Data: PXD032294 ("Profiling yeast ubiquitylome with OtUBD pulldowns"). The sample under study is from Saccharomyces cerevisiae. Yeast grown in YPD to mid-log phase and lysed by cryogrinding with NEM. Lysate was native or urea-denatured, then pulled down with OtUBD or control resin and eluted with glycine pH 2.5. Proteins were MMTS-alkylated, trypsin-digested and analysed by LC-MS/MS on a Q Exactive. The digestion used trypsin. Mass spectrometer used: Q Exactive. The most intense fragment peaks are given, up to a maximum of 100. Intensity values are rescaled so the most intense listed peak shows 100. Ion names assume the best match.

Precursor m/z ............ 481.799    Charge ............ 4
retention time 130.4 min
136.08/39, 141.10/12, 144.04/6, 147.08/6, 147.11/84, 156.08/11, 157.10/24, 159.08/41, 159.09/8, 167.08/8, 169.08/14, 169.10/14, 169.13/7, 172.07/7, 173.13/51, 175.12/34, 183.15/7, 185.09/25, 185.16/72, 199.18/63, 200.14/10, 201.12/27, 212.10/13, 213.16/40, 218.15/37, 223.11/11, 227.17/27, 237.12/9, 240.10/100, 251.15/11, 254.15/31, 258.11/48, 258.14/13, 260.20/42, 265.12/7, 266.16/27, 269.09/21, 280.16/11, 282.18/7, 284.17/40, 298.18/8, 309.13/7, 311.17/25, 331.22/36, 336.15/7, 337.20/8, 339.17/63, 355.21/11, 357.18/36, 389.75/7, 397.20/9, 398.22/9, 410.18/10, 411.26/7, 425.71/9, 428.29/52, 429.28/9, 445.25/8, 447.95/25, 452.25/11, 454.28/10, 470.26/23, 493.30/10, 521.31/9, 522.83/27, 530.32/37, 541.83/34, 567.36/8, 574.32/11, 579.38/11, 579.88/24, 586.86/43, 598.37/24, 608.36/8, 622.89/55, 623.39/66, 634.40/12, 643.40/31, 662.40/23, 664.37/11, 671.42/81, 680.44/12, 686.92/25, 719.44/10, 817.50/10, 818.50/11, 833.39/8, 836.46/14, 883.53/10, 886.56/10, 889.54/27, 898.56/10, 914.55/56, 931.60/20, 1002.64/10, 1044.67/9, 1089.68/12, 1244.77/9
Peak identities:
147.11 y1+
240.10 b2-H2O+
258.11 b2+
260.20 y2+
280.16 internal IPS-H2O
282.18 internal PAL
298.18 internal IPS
339.17 b3-H2O+
357.18 b3+
411.26 y4-NH3+
428.29 y4+
447.95 y12+++
452.25 b4-H2O+
470.26 b4+
522.83 y9++
579.38 y10++
622.89 y11++
623.39 b11-NH3++
662.40 y6+
671.42 y12++
680.44 internal PSILLR
818.50 y7+
889.54 b16++
914.55 y8-NH3+
931.60 y8+
1044.67 y9+
1244.77 y11+
Peptide matches:
1. EQVIIPSILLRPHPALK [99%]
Protein: tRNA (uracil-O(2)-)-methyltransferase (TRM44, Q02648); Protein positions: 365-381; Order not shown by the fragments: E1-Q2, P12-H13, P14-A15